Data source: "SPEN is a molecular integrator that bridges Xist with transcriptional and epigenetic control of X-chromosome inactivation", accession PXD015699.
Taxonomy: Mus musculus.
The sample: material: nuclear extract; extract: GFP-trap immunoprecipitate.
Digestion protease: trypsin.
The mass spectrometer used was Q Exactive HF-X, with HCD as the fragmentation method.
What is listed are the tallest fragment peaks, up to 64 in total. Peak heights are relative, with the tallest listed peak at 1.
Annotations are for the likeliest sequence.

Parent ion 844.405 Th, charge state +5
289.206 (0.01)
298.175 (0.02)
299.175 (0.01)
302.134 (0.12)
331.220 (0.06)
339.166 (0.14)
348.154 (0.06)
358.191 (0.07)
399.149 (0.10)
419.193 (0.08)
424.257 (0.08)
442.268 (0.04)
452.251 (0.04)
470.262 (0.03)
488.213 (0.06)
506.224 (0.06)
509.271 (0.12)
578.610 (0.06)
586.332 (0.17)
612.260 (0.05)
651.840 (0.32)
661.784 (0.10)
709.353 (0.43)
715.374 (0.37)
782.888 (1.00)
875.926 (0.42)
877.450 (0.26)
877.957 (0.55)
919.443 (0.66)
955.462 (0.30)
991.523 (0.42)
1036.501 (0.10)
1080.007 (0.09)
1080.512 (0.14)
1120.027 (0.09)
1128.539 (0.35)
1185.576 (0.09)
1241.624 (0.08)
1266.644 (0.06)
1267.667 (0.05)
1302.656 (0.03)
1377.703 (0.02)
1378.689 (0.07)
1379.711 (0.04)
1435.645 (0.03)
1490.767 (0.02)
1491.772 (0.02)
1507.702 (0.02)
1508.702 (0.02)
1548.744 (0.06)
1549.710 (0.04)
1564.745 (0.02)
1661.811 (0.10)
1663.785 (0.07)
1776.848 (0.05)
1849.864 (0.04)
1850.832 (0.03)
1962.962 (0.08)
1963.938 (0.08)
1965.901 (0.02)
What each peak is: 782.888 [y12^2] | 919.443 [y14^2] | 709.353 [y11^2] | 875.926 [y13^2] | 1128.539 [y18^2] | 651.840 [y10^2] | 1080.512 [y17^2 isotope] | 302.134 [b3] | 399.149 [DPGE internal] | 1036.501 [y16^2] | 1120.027 [y18-NH3^2] | 1080.007 [y17^2] | 1962.962 [b18] | 419.193 [PSYA internal] | 1241.624 [y20^2] | 348.154 [PSY internal] | 331.220 [y2] | 506.224 [PSYAS internal] | 612.260 [PGEDNV internal] | 1849.864 [b17] | 1302.656 [y10] | 298.175 [IPS internal] | 1564.745 [y12]
Call: SVDPGEDNVTEQTNHIIIPSYASWFDYNCIHVIERR (prob. 90%)
Modifications: none
Elemental formula: C186H277N51O60S
Monoisotopic mass: 4216.9913 Da
Bond coverage: 12 of 35
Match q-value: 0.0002
Neutral mass: 4216.989 Da
Order not fixed by the main ion series: S1-D3, P4-I16, Y21-A22, Y27-E34